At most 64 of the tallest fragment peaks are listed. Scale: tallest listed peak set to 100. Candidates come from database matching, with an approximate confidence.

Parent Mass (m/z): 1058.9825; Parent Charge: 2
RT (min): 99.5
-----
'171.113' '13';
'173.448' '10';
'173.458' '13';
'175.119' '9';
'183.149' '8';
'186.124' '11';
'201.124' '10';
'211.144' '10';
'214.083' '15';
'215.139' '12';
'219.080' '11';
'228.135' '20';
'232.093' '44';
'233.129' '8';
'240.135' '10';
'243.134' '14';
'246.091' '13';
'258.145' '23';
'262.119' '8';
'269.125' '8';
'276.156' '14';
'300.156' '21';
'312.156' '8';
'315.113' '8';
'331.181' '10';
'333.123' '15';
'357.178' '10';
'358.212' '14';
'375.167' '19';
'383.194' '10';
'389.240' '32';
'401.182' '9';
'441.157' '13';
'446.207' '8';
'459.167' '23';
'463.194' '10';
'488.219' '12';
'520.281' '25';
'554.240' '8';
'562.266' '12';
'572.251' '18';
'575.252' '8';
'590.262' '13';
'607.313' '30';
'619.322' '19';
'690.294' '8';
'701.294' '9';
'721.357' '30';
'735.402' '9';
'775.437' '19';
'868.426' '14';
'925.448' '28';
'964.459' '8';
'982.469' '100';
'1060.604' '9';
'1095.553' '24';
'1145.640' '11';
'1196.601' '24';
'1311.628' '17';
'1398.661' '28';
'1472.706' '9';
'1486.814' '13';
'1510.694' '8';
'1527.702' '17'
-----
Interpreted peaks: 276.156 y2 +EK, 389.240 y3 +L, 520.281 y4 +M, 607.313 y5 +S, 721.357 y6 +N, 868.426 y7 +F, 925.448 y8 +G, 982.469 y9 +G, 1095.553 y10 +I, 1196.601 y11 +T, 1311.628 y12 +D, 1398.661 y13 +S, 1527.702 y14 +E, 232.093 b3 +SGS, 590.262 b7, 258.145 y2-H2O, 964.459 y9-H2O, 214.083 b3-H2O, 459.167 b6-H2O, 572.251 b7-H2O, 701.294 b8-H2O, 562.266 a7, 171.113 int(GL), 215.139 int(TI), 219.080 int(SM), 228.135 int(GGL), 243.134 int(LE), 246.091 int(MGG), 262.119 int(FN), 300.156 int(GLE), 315.113 int(NSM-H2O), 333.123 int(NSM), 357.178 int(GGLE), 446.207 int(NSML)
Best match: SGSMGGLESDTIGGFNSMLEK
Chance of being right: 99%
Modifications: none | Formula: C87H141N23O34S2 | Bonds covered: 14 of 20 | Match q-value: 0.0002

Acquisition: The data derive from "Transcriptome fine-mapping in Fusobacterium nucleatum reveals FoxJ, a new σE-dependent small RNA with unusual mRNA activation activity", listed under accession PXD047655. Organism: Fusobacterium nucleatum subsp. nucleatum ATCC 23726. Protease: trypsin. Measured on Orbitrap Fusion (HCD).